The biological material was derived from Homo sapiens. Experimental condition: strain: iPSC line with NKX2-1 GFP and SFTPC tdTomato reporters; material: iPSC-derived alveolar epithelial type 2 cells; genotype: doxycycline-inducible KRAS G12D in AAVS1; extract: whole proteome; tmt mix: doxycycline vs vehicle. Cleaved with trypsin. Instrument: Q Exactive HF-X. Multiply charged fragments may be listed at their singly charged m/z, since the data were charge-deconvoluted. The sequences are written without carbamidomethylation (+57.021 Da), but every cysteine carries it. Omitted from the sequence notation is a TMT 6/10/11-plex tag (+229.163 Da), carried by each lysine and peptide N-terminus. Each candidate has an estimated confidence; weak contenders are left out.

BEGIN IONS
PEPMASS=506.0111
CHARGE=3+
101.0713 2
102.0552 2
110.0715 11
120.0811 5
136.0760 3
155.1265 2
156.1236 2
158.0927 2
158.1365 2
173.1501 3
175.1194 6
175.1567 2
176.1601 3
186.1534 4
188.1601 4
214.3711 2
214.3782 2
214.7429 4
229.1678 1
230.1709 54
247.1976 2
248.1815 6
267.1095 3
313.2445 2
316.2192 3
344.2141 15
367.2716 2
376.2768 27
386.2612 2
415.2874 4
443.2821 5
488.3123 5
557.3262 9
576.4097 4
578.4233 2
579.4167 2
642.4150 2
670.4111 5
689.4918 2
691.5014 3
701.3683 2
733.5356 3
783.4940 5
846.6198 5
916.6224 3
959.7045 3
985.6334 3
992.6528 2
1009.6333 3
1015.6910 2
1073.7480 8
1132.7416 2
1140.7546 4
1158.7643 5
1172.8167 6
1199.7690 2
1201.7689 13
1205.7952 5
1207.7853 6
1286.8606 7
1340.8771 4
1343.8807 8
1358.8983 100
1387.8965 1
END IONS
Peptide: NVNLIKK [99%]
Chemical formula: C61[13C]12H129N14[15N]3O16 | Mass error: -0.1 ppm | Intensity explained: 38% | Cleavages seen: 6 of 6 | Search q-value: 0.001 | Protein: WD repeat-containing protein 43 (WDR43, Q15061) | Location: 486-492 | Species: Homo sapiens | Stretches of unproven order: none
Labelled peaks:
mz,ion
230.1709,intact tag
316.2192,a1
344.2141,b1
367.2716,y2(2+)
376.2768,y1
415.2874,a2
443.2821,b2
557.3262,b3
642.4150,a4
670.4111,b4
733.5356,y2
783.4940,b5
846.6198,y3
959.7045,y4
1073.7480,y5
1140.7546,b6
1172.8167,y6